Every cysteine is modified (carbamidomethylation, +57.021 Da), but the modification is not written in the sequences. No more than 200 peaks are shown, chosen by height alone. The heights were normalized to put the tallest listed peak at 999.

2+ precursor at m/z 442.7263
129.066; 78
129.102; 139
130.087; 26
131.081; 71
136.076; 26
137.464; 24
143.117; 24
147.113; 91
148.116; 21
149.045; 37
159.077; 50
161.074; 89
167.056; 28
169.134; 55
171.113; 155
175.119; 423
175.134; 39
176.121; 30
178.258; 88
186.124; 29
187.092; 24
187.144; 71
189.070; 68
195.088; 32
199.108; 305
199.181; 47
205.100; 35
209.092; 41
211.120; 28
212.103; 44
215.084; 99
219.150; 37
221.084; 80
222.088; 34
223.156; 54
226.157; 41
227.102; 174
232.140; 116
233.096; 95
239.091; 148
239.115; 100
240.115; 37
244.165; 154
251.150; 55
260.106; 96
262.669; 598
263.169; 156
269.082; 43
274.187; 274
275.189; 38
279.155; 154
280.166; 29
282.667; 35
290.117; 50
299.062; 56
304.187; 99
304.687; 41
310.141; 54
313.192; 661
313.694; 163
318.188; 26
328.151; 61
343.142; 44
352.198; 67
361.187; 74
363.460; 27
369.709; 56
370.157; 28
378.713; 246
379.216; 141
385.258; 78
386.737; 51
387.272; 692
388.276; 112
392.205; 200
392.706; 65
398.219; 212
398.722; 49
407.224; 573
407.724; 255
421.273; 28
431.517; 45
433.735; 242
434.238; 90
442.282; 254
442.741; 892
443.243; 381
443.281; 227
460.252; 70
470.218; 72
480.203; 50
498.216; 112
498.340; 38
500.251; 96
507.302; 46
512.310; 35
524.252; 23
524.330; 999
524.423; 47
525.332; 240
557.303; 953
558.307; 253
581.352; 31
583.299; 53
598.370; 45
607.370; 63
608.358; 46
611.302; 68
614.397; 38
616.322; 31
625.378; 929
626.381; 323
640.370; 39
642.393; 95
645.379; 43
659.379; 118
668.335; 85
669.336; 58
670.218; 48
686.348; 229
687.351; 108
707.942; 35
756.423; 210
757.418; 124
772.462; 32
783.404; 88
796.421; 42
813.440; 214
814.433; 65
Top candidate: TPEPVEGR 99%
Mods: none; Molecular formula: C37H61N11O14; Matched intensity: 20%; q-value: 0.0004; Measured neutral mass: 883.438 Da
Marked peaks: y1 at 175.12 | y2 at 232.14 | y3 at 361.19 | y4 at 460.25 | y5 at 557.30 | y5^2 at 279.16 | y6 at 686.35 | y7 at 783.40 | y7^2 at 392.21 | b2 at 199.11 | b3 at 328.15 | y6-H2O at 668.34 | b3-H2O at 310.14 | a2 at 171.11 | y1 isotope at 176.12 | y7^2 isotope at 392.71 | y5 isotope at 558.31 | y6-H2O isotope at 669.34 | y6 isotope at 687.35
Another precursor seems to contribute: AGMTHIVR [z=2] - b2 at 129.07 | b3 at 260.11 | y2 at 274.19 | y3 at 387.27 | b5 at 498.22 | y4 at 524.33 | b6 at 611.30 | y5 at 625.38 | y6 at 756.42 | y7 at 813.44

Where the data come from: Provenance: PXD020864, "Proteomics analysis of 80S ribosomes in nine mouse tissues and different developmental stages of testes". The sample comes from Mus musculus. Sample conditions: material: testis; time: 4 weeks postnatal; extract: 80S ribosome (monosome) proteins. Peptides were generated by digestion with trypsin. Which instrument and fragmentation? Orbitrap Fusion Lumos and HCD.